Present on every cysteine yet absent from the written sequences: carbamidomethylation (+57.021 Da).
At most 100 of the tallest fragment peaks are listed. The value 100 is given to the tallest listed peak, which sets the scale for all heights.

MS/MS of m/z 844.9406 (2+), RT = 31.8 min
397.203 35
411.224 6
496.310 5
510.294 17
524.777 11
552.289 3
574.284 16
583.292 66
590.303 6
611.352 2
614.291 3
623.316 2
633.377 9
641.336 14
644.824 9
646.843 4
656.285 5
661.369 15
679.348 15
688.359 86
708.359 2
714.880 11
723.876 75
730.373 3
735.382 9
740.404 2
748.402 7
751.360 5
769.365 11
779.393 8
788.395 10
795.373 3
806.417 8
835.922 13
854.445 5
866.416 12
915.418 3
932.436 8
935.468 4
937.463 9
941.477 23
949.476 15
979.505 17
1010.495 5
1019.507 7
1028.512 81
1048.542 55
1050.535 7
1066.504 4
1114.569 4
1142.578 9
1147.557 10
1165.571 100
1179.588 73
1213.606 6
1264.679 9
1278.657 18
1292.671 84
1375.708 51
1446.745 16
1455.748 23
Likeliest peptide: IEAPIHSSNVMLYSK
Certainty: 0.99
Mods: none | Calculated monoisotopic mass: 1687.8603 Da | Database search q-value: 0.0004
Explained peaks: 510.294 y4, 641.336 y5, 740.404 y6, 854.445 y7, 941.477 y8, 1028.512 y9, 1165.571 y10, 583.292 y10++, 1278.657 y11, 1375.708 y12, 688.359 y12++, 1446.745 y13, 723.876 y13++, 788.395 y14++, 411.224 b4, 661.369 b6, 748.402 b7, 949.476 b9, 1048.542 b10, 524.777 b10++, 1179.588 b11, 590.303 b11++, 1292.671 b12, 646.843 b12++, 1455.748 b13, 1010.495 y9-H2O, 1147.557 y10-H2O, 574.284 y10-H2O++, 679.348 y12-H2O++, 779.393 y14-H2O++, 633.377 a6, 1264.679 a12

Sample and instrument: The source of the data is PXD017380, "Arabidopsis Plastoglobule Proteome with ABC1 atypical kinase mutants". organism=Arabidopsis thaliana. Recorded for this sample: strain: Col-0; time: 2.5 weeks growth; medium: soil, 16 hour photoperiod. Digestion of the proteins employed trypsin. Tandem mass spectra were obtained on Q Exactive.